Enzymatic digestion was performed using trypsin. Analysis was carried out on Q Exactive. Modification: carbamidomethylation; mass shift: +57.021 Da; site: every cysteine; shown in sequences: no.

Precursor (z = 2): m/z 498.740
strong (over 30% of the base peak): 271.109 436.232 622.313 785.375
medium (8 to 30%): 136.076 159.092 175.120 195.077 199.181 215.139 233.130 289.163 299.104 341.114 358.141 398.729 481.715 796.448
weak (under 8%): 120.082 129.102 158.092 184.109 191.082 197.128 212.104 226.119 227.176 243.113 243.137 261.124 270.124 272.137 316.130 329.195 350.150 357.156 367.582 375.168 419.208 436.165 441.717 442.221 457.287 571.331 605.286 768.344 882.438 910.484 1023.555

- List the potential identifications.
  1. NPYWFNR (0.99)

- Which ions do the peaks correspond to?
  Imm-F (120.08); Imm-Y (136.08); y1-NH3 (158.09); Imm-W (159.09); y1 (175.12); a2 (184.11); b2-NH3 (195.08); b2 (212.10); PY-CO internal (233.13); PY internal (261.12); y2-NH3 (272.14); y2 (289.16); YW internal (350.15); b3-H2O (357.16); b3-NH3 (358.14); b3 (375.17); y3-NH3 (419.21); y3 (436.23); y6++ (441.72); y4-NH3 (605.29); y4 (622.31); y5-NH3 (768.34); y5 (785.38); y6 (882.44)

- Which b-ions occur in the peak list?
  b2 and b3.

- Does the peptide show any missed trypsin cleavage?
  Missed cleavages: none.

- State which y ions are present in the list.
  y1, y2, y3, y4, y5 and y6.

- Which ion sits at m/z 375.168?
  Ion: b3. m/z: 375.168. Corresponds to the first 3 residues (NPY), charge 1+.